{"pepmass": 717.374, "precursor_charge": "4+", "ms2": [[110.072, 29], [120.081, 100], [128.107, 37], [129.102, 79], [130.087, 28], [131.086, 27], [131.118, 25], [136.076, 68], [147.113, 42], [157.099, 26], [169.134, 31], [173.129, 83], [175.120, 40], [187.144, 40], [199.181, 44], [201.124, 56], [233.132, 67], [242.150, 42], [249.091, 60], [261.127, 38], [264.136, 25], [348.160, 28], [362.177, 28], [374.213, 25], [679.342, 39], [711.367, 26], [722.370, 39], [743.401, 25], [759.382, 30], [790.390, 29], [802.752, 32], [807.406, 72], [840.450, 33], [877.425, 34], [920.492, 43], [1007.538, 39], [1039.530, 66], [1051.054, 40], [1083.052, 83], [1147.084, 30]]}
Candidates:
  VTM[Oxidation]ILQSPSFREELEGLIQEQM[Oxidation]KK: 0.90
Molecular formula: C124H208N32O41S2
Calculated mass: 2865.4616 Da
Backbone bonds with an ion: 10 of 23
Protein match: Beta-adducin (ADD2, P35612)
Organism: Homo sapiens
Fragment assignments: 147.113 (y1), 679.342 (y5), 807.406 (y6), 920.492 (y7), 1039.530 (y17++), 1083.052 (y18++), 722.370 (y18+++), 1147.084 (y19++), 802.752 (y20+++), 840.450 (y21+++), 201.124 (b2), 348.160 (b3), 129.102 (y1-H2O), 130.087 (y1-NH3), 1007.538 (y17-CH4SO++), 1051.054 (y18-CH4SO++), 173.129 (a2), 233.132 (internal M[Oxidation]I-CO), 242.150 (internal LQ), 249.091 (internal TM[Oxidation]), 261.127 (internal M[Oxidation]I), 362.177 (internal TM[Oxidation]I), 374.213 (internal M[Oxidation]IL), 120.081 (Imm-F)

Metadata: The sample originates from Homo sapiens. Conditions of this sample: material: integrin adhesion complexes from keratinocytes; time: 72 h culture; extract: DTBP-crosslinked integrin adhesion complex isolation, in-gel trypsin digestion. The protease here was trypsin. Instrument for these spectra: Q Exactive HF.